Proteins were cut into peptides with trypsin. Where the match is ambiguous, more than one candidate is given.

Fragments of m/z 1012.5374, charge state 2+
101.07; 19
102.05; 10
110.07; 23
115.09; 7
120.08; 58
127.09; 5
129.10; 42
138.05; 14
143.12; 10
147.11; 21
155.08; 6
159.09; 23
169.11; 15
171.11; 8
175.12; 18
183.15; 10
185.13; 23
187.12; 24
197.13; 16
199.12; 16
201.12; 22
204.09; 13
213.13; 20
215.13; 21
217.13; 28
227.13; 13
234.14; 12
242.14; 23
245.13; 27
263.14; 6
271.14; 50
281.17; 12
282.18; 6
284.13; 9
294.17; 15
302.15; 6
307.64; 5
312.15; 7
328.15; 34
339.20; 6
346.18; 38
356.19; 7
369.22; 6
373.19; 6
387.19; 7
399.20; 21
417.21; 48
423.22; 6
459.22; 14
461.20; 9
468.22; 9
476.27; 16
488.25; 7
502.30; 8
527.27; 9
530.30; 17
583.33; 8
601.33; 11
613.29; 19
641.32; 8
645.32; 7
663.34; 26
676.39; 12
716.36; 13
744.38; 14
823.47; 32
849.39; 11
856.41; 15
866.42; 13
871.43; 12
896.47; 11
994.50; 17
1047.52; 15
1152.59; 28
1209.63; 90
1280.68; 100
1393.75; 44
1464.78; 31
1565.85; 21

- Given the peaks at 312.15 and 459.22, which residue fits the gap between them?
  A residue mass of 147.07, that of phenylalanine (F), matches the observed gap of 147.07.

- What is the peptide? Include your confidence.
  DVPFTAIAGSEIFSLELSK (99%)

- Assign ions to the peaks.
  120.08: immonium F, 147.11: y1, 234.14: y2, 312.15: b3, 417.21: int(PFTA), 459.22: b4, 476.27: y4, 530.30: int(PFTAI), 601.33: int(PFTAIA), 613.29: b6-H2O, 676.39: y6, 823.47: y7, 896.47: y17-H2O++, 1152.59: y10, 1209.63: y11, 1280.68: y12, 1393.75: y13, 1464.78: y14, 1565.85: y15